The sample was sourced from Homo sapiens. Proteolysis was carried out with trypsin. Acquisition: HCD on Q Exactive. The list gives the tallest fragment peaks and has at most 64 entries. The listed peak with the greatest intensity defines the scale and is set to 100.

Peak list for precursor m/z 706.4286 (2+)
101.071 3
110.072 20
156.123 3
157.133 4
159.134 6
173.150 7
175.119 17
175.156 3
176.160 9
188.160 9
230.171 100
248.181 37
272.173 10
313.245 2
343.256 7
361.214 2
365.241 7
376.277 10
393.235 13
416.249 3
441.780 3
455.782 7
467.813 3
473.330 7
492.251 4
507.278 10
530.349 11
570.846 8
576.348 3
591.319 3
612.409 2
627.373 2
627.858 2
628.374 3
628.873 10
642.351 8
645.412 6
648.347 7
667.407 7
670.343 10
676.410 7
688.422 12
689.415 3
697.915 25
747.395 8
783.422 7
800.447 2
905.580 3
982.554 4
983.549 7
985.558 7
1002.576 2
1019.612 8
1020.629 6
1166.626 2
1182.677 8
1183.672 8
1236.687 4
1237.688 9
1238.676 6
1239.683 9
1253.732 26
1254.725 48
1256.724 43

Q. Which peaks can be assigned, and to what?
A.
y1 +R	175.119
y2 +P	272.173
y5 +YLK(+229.16)	905.580
b1 +(+229.16)-Y	393.235
b2 +N	507.278
b3 +Y	670.343
b4 +L	783.422
b5(2+) +K(+229.16)	570.846
y3-NH3	612.409
a1	365.241
a3	642.351
parent-NH3(2+)	697.915
intact tag	230.171

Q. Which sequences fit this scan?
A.
  (+229.16)-YNYLK(+229.16)PR [firm]

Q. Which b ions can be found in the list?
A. b1, b2, b3, b4 and b5.

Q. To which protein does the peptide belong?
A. ATP synthase F(0) complex subunit e, mitochondrial (ATP5ME, P56385), residues 30 to 36.

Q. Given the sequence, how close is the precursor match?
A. From the calculated m/z, 706.4267, an error of +2.6 ppm follows.